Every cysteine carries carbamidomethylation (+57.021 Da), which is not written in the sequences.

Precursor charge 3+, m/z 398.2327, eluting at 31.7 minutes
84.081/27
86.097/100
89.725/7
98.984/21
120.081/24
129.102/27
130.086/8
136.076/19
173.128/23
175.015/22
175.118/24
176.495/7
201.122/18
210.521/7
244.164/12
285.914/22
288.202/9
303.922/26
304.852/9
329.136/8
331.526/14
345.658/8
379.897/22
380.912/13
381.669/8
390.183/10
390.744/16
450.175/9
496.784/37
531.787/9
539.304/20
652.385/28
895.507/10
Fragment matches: 175.118 = y1 +R, 288.202 = y2 +I, 539.304 = y4 +NH, 652.385 = y5 +L, 390.744 = y6^2+ +K, 895.507 = y7 +D, 496.784 = y8^2+ +P, 331.526 = y8^3+, 201.122 = b2 +IS, 531.787 = y9-NH3^2+, 173.128 = a2, 84.081 = imm K-NH3, 86.097 = imm L/I
Rank 1: ISPDKLNHIR [very strong]
Chemical formula: C52H89N17O15 | Calculated mass: 1191.6724 Da | Precursor mass error: +3.2 ppm | Explained intensity: 54% | Bond coverage: 7 of 9 | Protein: Putative pyruvate, phosphate dikinase regulatory protein (BATR1942_10925, A0ABM5LYZ4) | Organism: Bacillus atrophaeus | Residues whose order the peaks leave open: I1-S2, N7-H8

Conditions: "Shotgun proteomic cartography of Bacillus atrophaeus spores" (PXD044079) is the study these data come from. Taxonomy: Bacillus atrophaeus ATCC 9372. Proteolysis was carried out with trypsin. The mass spectrometer used for acquisition was Q Exactive HF.